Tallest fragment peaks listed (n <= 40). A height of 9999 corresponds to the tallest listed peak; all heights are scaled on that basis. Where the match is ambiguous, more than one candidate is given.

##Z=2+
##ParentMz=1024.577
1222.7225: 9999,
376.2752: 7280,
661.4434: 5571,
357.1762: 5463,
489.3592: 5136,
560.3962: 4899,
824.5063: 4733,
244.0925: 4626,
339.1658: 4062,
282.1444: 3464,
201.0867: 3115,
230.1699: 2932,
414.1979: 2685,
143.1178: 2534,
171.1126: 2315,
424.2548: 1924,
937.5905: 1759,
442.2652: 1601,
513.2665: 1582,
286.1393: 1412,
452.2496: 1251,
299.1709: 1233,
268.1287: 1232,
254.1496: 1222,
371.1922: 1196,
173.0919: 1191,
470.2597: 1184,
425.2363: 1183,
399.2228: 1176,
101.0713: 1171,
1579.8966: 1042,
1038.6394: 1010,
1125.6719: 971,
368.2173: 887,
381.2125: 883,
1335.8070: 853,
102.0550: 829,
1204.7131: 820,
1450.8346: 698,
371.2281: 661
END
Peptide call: EAVGIQDLPSTLYTALK(+229.16), probability 0.99
Molecular formula: C90[13C]4H155N20[15N]O29
Theoretical neutral mass: 2047.1404 Da
Intensity explained: 89%
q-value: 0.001
Stretches of unproven order: E1-A2, V3-G4
Identified fragments: 1222.7225: y9, 376.2752: y1, 661.4434: y4, 357.1762: b4, 489.3592: y2, 560.3962: y3, 824.5063: y5, 244.0925: int QD, 339.1658: b4-H2O, 282.1444: b3-H2O, 201.0867: b2, 230.1699: cleaved tag, 414.1979: int GIQD, 143.1178: int AV-CO, 171.1126: int AV, 937.5905: y6, 442.2652: a5, 286.1393: int PST, 452.2496: b5-H2O, 299.1709: int GIQ, 268.1287: int PST-H2O, 173.0919: a2, 470.2597: b5, 399.2228: int LPST, 101.0713: imm(Q), 1038.6394: y7, 1125.6719: y8, 1335.8070: y10, 102.0550: a1, 1204.7131: y9-H2O, 1450.8346: y11

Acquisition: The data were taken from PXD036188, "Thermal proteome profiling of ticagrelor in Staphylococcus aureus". Species: Staphylococcus aureus. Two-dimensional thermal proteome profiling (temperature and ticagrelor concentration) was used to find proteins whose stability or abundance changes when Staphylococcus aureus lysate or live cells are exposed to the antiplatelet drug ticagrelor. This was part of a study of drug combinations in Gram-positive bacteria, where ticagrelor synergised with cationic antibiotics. Sample conditions: tmt mix: ticagrelor doses and temperatures (2D thermal proteome profiling). Enzyme: trypsin. Acquisition instrument: Q Exactive.